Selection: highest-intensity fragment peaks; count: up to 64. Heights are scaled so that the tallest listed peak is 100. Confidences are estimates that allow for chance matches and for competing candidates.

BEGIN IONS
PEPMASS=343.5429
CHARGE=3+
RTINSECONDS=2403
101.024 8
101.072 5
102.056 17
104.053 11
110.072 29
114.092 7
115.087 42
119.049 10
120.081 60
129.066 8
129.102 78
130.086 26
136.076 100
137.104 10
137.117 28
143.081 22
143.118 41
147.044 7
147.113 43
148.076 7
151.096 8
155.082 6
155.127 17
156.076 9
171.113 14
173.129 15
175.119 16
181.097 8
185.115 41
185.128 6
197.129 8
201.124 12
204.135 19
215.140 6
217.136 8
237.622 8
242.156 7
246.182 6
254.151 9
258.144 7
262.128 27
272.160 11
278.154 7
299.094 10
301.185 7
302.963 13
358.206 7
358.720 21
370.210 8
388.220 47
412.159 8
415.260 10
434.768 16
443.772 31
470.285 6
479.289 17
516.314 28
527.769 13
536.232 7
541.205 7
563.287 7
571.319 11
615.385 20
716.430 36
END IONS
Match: AAGLTVKPSGK
Confidence in the match: secure
Modifications: none | Molecular formula: C45H81N13O14 | Theoretical neutral mass: 1027.6026 Da | Error: +4.1 ppm | Protein: Melanophilin (MLPH, Q9BV36) | Protein positions: 495-505 | Order not shown by the fragments: P8-S9
Annotated peaks:
147.11  y_1
204.14  y_2
388.22  y_4
516.31  y_5
615.39  y_6
716.43  y_7
358.72  y_7^2+
415.26  y_8^2+
443.77  y_9^2+
479.29  y_10^2+
143.08  b_2
129.10  y_1-H2O
130.09  y_1-NH3
370.21  y_4-H2O
434.77  y_9-H2O^2+
470.29  y_10-H2O^2+
115.09  a_2
254.15  int. GLT-H2O
272.16  int. GLT

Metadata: Biological source: Homo sapiens. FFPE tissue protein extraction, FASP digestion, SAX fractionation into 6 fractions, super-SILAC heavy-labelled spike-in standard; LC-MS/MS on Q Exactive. Recorded for this sample: material: prostate tissue, FFPE radical prostatectomy; extract: whole cell protein extract, FASP digest; method: super-SILAC spike-in, SAX fractionation, Q Exactive. Digestion of the proteins employed trypsin. Method used for fragmentation: HCD.